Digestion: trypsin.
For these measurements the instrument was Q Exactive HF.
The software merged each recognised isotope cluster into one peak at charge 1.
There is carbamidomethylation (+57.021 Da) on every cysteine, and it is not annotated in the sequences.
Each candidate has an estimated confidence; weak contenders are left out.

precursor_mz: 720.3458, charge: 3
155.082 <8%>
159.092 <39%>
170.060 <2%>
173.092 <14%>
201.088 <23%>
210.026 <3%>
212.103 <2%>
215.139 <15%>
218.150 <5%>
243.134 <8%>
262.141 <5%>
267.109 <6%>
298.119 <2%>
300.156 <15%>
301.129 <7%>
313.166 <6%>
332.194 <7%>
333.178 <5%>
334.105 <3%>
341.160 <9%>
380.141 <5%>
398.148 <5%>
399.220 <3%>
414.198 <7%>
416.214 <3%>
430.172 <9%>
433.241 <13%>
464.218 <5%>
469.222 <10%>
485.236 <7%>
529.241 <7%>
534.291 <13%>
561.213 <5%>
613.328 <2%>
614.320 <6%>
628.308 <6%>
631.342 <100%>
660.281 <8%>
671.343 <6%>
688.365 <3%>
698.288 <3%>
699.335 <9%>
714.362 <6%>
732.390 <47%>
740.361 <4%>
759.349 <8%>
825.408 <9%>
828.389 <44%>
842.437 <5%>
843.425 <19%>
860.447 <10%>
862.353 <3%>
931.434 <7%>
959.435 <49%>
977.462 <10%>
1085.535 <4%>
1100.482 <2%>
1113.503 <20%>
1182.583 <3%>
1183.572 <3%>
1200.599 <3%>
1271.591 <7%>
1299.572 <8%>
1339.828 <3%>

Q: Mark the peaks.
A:
- y2, 218.150
- y3, 332.194
- y4, 433.241
- y5, 534.291
- y6, 631.342
- y7, 732.390
- y8, 860.447
- y11, 1200.599
- b2, 201.088
- b3, 300.156
- b4, 399.220
- b7, 828.389
- b8, 959.435
- b10, 1113.503
- b11, 1299.572
- y4-17, 416.214
- y6-18, 613.328
- y6-17, 614.320
- y8-18, 842.437
- y8-17, 843.425
- y10-18, 1085.535
- y11-18, 1182.583
- y11-17, 1183.572
- a2, 173.092
- a8, 931.434
- a11, 1271.591
- PG internal, 155.082
- HE internal, 267.109
- YH internal, 301.129
- PGW internal, 341.160
- HEM-18 internal, 380.141
- HEM internal, 398.148
- PTTN internal, 414.198
- YHE internal, 430.172
- PGWQ internal, 469.222
- PTTNA internal, 485.236
- VYHE internal, 529.241
- YHEM internal, 561.213
- immonium W, 159.092

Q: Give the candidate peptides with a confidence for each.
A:
* AEVVYHEMPGWQTPTTNAK [0.99]

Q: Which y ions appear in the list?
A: y2, y3, y4, y5, y6, y7, y8 and y11.

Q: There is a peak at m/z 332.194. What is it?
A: You are looking at y3 at m/z 332.194, which corresponds to the last 3 residues (NAK), charge 1+.

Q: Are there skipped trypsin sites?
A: No.